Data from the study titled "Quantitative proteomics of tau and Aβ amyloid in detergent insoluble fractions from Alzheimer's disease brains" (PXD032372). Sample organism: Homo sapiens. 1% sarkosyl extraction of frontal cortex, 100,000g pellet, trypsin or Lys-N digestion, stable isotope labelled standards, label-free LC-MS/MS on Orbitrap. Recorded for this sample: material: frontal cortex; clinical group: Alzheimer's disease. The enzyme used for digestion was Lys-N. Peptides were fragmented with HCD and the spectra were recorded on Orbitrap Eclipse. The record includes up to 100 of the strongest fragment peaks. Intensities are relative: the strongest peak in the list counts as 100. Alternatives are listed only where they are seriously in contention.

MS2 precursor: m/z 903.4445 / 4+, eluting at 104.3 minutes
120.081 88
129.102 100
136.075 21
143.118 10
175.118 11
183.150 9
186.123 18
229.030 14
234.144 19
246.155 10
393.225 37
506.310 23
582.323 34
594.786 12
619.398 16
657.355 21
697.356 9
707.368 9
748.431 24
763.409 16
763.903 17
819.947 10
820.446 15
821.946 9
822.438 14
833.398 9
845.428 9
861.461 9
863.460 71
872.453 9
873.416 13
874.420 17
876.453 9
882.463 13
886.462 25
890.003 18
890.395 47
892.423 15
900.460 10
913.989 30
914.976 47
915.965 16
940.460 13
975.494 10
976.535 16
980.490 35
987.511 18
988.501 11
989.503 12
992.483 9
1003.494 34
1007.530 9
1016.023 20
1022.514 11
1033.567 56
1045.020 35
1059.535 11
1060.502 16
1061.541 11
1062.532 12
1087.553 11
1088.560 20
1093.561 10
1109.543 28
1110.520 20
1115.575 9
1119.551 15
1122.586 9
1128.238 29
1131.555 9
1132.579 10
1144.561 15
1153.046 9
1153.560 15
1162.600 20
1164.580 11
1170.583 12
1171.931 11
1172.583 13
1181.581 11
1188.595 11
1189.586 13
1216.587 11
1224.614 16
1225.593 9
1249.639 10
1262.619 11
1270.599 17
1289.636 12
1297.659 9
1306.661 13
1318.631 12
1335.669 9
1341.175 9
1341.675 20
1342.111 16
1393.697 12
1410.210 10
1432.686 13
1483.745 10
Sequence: KTGQEIPVNVRFC(cam)LEGMEESGSEGLDELIFAR, very high
Modified residues: carbamidomethylation on C13
Elemental formula: C155H248N42O53S2
Theoretical neutral mass: 3609.7443 Da
Mass error: +1.3 ppm
Bond coverage: 19 of 31
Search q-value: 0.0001
Neutral mass: 3609.749 Da
What each peak is: 175.118 is y1; 246.155 is y2; 393.225 is y3; 506.310 is y4; 619.398 is y5; 748.431 is y6; 863.460 is y7; 976.535 is y8; 1033.567 is y9; 1162.600 is y10; 1249.639 is y11; 1306.661 is y12; 1393.697 is y13; 697.356 is y13²⁺; 657.355 is b6; 821.946 is b14²⁺; 886.462 is b15²⁺; 914.976 is b16²⁺; 980.490 is b17²⁺; 1045.020 is b18²⁺; 1109.543 is b19²⁺; 1153.046 is b20²⁺; 1181.581 is b21²⁺; 1289.636 is y12-NH3; 1144.561 is b20-NH3²⁺; 1216.587 is b22-NH3²⁺; 120.081 is imm(F)